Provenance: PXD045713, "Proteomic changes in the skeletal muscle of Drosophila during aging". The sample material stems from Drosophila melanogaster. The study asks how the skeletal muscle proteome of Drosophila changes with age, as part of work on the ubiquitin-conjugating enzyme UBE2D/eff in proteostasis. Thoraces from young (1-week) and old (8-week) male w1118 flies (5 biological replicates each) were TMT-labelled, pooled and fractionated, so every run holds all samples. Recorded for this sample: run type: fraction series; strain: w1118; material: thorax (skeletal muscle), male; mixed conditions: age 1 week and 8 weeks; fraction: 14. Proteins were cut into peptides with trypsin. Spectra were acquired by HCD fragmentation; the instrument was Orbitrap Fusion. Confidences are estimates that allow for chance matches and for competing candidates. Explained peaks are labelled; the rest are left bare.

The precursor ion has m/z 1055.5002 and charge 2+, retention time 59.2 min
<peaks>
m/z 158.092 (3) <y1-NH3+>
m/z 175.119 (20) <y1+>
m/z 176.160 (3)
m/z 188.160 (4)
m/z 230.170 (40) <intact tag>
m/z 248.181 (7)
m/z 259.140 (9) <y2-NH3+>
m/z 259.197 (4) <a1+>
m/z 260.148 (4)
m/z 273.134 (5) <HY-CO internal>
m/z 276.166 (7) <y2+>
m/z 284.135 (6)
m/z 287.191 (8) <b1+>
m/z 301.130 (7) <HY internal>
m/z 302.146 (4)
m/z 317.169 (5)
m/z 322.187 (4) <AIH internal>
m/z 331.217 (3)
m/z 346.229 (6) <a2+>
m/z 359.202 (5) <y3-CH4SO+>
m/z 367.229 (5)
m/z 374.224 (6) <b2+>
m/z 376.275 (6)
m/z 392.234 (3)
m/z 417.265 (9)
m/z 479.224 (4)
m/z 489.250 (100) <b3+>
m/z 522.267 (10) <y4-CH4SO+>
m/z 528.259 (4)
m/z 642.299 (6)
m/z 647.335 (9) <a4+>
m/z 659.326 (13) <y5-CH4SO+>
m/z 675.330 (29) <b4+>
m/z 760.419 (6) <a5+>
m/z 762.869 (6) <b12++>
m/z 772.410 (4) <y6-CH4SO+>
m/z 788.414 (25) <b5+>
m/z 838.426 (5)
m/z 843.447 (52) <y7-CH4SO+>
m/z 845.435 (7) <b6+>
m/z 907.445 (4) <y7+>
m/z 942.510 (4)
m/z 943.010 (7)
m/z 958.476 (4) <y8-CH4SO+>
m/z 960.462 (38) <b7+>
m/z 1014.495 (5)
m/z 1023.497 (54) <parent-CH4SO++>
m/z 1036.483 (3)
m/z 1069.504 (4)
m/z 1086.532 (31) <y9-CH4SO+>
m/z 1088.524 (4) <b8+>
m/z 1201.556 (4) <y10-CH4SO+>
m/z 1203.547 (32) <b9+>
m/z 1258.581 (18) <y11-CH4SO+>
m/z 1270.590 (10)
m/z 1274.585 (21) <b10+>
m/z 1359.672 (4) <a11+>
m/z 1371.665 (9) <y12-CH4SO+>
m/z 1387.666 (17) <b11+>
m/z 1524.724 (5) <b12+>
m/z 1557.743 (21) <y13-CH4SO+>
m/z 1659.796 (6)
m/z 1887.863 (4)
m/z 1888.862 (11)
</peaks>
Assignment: (tmt)-GSDWLGDQDAIHYM(ox)TR - very strong
Elemental formula: C88[13C]4H137N24[15N]O30S
Monoisotopic mass: 2108.9788 Da
Mass error: +3.3 ppm
Intensity explained: 83%
Bonds covered: 14 of 15
Protein: Succinate dehydrogenase [ubiquinone] flavoprotein subunit, mitochondrial (SdhA, Q94523)
Position in protein: 126-141
Neutral mass: 2108.986 Da
Residues the ladder does not order: Y13-M14